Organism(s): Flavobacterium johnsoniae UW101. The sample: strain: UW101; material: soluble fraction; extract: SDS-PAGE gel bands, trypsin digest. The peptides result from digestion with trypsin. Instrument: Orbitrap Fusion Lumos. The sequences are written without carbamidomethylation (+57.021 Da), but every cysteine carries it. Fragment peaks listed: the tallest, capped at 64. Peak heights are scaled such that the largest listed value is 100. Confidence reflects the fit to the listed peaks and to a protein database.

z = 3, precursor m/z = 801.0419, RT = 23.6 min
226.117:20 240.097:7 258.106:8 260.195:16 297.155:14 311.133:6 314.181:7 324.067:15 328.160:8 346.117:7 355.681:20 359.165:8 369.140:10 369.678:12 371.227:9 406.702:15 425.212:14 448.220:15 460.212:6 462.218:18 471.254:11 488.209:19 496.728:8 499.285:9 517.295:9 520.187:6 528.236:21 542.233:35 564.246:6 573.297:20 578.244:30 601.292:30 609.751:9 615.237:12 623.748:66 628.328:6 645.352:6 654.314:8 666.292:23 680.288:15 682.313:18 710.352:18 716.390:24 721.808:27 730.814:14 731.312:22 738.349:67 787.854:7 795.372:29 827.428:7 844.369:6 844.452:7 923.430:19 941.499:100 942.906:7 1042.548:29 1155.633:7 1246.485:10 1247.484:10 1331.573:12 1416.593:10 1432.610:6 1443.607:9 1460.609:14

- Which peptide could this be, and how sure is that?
  SDRELHGQCM[Dioxidation]ITPQAQQEIK - fairly high, 90%

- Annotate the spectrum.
  941.499: y(8) | 738.349: b(6) | 623.748: b(10)(2+) | 542.233: b(9)(2+) | 601.292: b(5) | 1042.548: y(9) | 795.372: b(7) | 721.808: b(12)-H2O(2+) | 716.390: y(6) | 731.312: b(12)(2+) 13C | 573.297: a(5) | 226.117: int(PQ) | 923.430: b(8) | 488.209: b(4) | 682.313: int(PQAQQE) | 462.218: b(8)(2+) | 710.352: a(6) | 260.195: y(2) | 324.067: int(CM[Dioxidation]) | 680.288: b(11)(2+) | 730.814: b(12)(2+) | 425.212: int(PQAQ) | 297.155: int(PQA) | 1460.609: b(12) | 615.237: b(10)-NH3(2+) | 369.678: b(6)(2+) | 471.254: y(8)(2+) | 1247.484: b(10) 13C | 1246.485: b(10) | 517.295: y(4) | 499.285: y(4)-H2O | 371.227: y(3)-H2O | 258.106: int(QE) | 328.160: int(QAQ) | 359.165: b(3) | 346.117: int(GQC) | 240.097: int(QE-H2O) | 827.428: y(7)-NH3 | 1155.633: y(10) | 844.452: y(7) | 645.352: y(5) | 460.212: a(4) | 628.328: y(5)-NH3

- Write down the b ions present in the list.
  b3, b4, b5, b6, b7, b8, b9, b10, b11 and b12.

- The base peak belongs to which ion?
  m/z 941.499: y(8), the last 8 residues (PQAQQEIK), charge 1+.